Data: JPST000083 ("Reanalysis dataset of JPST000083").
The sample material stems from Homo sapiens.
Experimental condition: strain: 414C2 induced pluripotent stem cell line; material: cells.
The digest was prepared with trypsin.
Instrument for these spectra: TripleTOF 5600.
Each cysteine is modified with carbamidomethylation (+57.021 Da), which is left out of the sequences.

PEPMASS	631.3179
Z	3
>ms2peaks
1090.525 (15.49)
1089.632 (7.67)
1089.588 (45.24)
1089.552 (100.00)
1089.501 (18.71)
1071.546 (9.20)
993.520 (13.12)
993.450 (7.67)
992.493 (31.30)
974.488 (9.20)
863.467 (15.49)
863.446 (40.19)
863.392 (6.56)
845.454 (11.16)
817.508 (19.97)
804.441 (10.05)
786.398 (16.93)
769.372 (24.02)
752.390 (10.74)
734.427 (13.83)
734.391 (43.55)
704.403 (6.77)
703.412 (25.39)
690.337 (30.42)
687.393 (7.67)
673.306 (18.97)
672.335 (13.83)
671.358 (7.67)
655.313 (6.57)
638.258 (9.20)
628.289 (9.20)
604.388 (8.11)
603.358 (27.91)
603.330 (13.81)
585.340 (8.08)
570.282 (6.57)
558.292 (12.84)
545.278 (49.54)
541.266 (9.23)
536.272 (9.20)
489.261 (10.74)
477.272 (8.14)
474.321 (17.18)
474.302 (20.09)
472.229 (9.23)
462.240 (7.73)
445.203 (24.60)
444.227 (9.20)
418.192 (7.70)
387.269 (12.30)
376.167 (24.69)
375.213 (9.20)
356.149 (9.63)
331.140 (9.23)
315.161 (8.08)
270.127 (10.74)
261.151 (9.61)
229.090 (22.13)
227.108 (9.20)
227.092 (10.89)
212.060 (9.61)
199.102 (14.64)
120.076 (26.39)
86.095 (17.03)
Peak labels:
- 387.269: y(3)
- 474.302: y(4)
- 603.358: y(5)
- 734.391: y(6)
- 863.446: y(7)
- 992.493: y(8)
- 1089.552: y(9)
- 545.278: y(9) 2+
- 229.090: b(2)
- 376.167: b(3)
- 690.337: b(6)
- 585.340: y(5)-H2O
- 536.272: y(9)-H2O 2+
- 472.229: b(4)-NH3
- 673.306: b(6)-NH3
- 786.398: b(7)-NH3
- 356.149: int PEE
- 462.240: int FLNS
- 86.095: L/I immonium
Proposed peptides:
1. NNFLNSLPEEMESLVR	fairly confident, 90%
Precursor error: +9.1 ppm; Intensity explained: 47%; Cleavages seen: 10 of 15; Order taken from the database: L4-S6, L14-R16